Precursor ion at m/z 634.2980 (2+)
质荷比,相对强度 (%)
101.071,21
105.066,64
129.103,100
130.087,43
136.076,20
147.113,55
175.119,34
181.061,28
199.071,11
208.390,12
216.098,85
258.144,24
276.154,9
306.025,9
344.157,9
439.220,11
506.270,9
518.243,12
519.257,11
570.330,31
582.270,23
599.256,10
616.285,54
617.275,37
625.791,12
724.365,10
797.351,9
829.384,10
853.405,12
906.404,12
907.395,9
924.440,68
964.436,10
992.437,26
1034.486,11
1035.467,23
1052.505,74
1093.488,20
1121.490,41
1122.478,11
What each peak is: [(147.113, "y1+ +K"), (276.154, "y2+ +E"), (439.220, "y3+ +Y"), (724.365, "y5+ +RE"), (853.405, "y6+ +E"), (924.440, "y7+ +A"), (1052.505, "y8+ +Q"), (216.098, "b2+ +SQ"), (344.157, "b3+ +Q"), (829.384, "b7+"), (992.437, "b8+ +Y"), (1121.490, "b9+ +E"), (129.103, "y1-H2O+"), (130.087, "y1-NH3+"), (258.144, "y2-H2O+"), (1034.486, "y8-H2O+"), (1035.467, "y8-NH3+"), (518.243, "y8-NH3++"), (582.270, "y9-NH3++"), (199.071, "b2-NH3+"), (1093.488, "a9+"), (625.791, "parent-NH3++"), (101.071, "immonium Q"), (136.076, "immonium Y")]
Top candidate: SQQAEREYEK [99%]
Chemical formula: C52H82N16O21
Mass error: -2.0 ppm
Bond coverage: 7 of 9
From protein: Plexin-B2 (PLXNB2, O15031)
Position in protein: 1224-1233
Organism: Homo sapiens
Neutral mass: 1266.581 Da

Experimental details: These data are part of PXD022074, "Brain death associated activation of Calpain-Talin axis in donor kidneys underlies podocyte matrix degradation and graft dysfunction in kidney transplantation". Material from Homo sapiens was analysed. The sample: run type: fraction series; material: kidney cortex biopsy, pooled; fraction: gel slice 10. Enzyme: trypsin. MS instrument: Q Exactive HF.